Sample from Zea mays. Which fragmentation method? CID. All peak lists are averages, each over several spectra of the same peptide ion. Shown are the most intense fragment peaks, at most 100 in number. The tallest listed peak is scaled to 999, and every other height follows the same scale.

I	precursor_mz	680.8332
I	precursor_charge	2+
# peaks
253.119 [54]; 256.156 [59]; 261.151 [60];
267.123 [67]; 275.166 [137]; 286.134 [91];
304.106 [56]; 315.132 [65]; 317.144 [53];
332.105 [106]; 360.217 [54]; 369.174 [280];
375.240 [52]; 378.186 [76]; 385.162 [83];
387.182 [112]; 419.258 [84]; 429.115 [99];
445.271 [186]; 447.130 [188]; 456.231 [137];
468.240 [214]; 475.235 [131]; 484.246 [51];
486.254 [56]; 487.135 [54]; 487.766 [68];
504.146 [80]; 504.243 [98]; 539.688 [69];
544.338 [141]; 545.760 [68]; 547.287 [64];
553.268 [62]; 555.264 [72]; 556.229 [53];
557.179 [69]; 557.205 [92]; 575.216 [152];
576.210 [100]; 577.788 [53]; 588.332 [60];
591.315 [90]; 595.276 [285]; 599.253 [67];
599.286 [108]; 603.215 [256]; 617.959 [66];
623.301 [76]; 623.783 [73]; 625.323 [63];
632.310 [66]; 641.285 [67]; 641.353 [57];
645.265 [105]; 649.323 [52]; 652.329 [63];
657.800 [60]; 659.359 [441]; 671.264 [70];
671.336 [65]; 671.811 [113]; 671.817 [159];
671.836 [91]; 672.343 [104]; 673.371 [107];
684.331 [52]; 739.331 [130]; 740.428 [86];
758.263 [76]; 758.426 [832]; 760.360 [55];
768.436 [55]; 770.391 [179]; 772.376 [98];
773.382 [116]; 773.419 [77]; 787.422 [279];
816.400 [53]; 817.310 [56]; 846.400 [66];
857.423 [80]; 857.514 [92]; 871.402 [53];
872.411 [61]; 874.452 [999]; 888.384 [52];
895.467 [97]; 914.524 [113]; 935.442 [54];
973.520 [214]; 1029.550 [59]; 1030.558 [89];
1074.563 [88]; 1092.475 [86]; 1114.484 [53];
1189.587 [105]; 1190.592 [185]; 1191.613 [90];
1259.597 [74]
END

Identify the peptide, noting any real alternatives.
TDDDGVVDVAVAGK
Certainty: confident, 99%
Not ruled out: none found

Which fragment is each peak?
275.166 y3 | 286.134 internal DVA | 304.106 a3 | 332.105 b3 | 429.115 b4-18 | 445.271 y5 | 447.130 b4 | 504.146 b5 | 544.338 y6 | 575.216 a6 | 576.210 a6 M+1 | 603.215 b6 | 641.353 y7-18 | 659.359 y7 | 671.836 precursor-18(2+) | 672.343 precursor-18(2+) M+1 | 740.428 y8-18 | 758.426 y8 | 817.310 b8 | 857.514 y9 | 914.524 y10 | 1029.550 y11 | 1259.597 y13

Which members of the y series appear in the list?
y3, y5, y6, y7, y8, y9, y10, y11 and y13.

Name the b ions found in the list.
b3, b4, b5, b6 and b8.

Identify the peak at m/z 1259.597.
The ion at m/z 1259.597 is y13, corresponding to the last 13 residues (DDDGVVDVAVAGK), charge 1+.